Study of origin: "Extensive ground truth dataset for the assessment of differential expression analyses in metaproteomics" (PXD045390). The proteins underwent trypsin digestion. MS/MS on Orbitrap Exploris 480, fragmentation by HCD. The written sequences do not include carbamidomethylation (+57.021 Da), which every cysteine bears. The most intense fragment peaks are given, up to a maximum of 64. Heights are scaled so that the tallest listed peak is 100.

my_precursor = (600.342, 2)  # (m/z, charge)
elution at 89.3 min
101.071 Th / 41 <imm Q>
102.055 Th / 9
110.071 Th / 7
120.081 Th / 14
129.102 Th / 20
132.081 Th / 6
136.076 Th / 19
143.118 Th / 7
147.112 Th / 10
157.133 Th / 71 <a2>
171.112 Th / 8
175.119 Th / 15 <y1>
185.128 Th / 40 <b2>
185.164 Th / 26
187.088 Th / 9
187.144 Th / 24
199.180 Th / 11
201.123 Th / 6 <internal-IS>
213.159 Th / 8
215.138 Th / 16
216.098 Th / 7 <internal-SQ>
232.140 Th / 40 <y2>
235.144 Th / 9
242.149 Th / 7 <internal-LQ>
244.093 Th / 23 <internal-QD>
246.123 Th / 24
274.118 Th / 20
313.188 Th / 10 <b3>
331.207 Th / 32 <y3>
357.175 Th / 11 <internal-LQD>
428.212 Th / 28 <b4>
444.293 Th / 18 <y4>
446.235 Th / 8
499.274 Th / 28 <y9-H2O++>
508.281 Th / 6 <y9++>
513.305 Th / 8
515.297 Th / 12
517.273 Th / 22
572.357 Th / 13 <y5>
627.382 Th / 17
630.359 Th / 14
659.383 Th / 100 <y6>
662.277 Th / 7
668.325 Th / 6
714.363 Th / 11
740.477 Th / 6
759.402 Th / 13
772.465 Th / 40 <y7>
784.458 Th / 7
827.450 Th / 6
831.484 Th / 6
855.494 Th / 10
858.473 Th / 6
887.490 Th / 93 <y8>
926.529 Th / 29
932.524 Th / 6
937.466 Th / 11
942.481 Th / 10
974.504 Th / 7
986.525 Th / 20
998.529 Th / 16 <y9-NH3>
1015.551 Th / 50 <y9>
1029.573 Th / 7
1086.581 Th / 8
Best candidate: ALQDISQLVGR
How sure: 99%
Theoretical neutral mass: 1198.6670 Da; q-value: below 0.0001; Observed mass: 1198.669 Da; Residues the ladder does not order: A1-L2
Probably mixed in: VIDEKEVEVEIADGVR (3+), giving b2 213.16, y4 446.24, y5 517.27, y6 630.36, b6 714.36, y7 759.40, y8 858.47, b8 942.48, y10 1086.58